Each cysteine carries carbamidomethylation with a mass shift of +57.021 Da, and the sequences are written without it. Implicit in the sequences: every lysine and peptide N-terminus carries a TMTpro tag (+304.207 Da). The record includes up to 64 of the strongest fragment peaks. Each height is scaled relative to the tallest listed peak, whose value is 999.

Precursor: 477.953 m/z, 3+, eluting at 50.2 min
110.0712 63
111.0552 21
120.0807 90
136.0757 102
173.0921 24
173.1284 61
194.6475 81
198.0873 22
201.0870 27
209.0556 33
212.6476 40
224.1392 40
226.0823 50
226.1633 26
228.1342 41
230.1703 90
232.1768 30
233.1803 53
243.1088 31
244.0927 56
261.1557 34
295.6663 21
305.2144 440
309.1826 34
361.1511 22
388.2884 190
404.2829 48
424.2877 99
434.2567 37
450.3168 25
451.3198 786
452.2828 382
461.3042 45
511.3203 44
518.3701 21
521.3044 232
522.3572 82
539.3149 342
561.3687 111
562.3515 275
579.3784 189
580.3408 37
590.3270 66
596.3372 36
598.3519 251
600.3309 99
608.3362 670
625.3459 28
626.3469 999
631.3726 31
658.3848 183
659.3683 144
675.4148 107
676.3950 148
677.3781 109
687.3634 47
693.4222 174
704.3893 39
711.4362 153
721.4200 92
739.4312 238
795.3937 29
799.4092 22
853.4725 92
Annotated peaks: 120.0807 (imm. F); 226.1633 (y1++); 228.1342 (int LN); 243.1088 (int NQ); 305.2144 (intact tag); 424.2877 (a1); 451.3198 (y1); 452.2828 (b1); 511.3203 (a2); 521.3044 (b2-H2O); 539.3149 (b2); 561.3687 (y2-H2O); 562.3515 (y2-NH3); 579.3784 (y2); 598.3519 (a3); 608.3362 (b3-H2O); 626.3469 (b3); 675.4148 (y3-H2O); 676.3950 (y3-NH3); 693.4222 (y3); 711.4362 (a4); 721.4200 (b4-H2O); 739.4312 (b4); 853.4725 (b5)
Potential peptides:
  FSSLNQK, near certain, 99%
Formula: C52[13C]14H108N12[15N]4O18
Share of listed intensity explained: 73%
Cleavages seen: 6 of 6
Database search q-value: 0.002
Neutral mass: 1430.837 Da
Stretches of unproven order: none

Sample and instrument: The sample derives from Rattus norvegicus. Experimental condition: material: hippocampus; time: aged (70 weeks old at start); tmt mix: ethanol gavage and water gavage rats; fraction: 16. Digested with trypsin. Recorded on Q Exactive HF.